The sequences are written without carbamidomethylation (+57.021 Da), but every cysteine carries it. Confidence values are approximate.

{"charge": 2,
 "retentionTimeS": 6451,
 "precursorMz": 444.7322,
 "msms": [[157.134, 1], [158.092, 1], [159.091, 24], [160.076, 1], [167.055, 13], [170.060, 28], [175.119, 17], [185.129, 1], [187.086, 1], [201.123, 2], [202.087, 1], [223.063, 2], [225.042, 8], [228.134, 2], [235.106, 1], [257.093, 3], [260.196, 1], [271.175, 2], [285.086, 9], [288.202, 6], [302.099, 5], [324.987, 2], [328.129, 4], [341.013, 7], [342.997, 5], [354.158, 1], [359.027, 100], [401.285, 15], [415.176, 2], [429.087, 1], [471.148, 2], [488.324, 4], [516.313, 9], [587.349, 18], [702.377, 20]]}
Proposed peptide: WDADLIR
Posterior probability: 0.99
Could also be: none close
Chemical formula: C40H61N11O12
Calculated monoisotopic mass: 887.4501 Da
Mass error: -0.3 ppm
Cleavages seen: 6 of 6
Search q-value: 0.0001
Source protein: Oxygen-independent coproporphyrinogen III oxidase (hemN, P77915)
Position in protein: 7-13
Protein's organism: Pseudomonas aeruginosa
Precursor neutral mass: 887.450 Da
Peaks accounted for:
mz,ion
175.12,y1+
288.20,y2+
401.29,y3+
516.31,y4+
587.35,y5+
702.38,y6+
158.09,y1-NH3+
271.18,y2-NH3+
302.10,internal DAD
159.09,imm. W

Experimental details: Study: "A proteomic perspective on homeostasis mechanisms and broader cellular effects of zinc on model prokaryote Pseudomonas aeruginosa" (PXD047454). The sample originates from Pseudomonas aeruginosa PAO1. Conditions of this sample: material: cells; medium: M9 minimal medium; time: 16 h (mid-log phase). Enzyme: trypsin. Instrument = Q Exactive.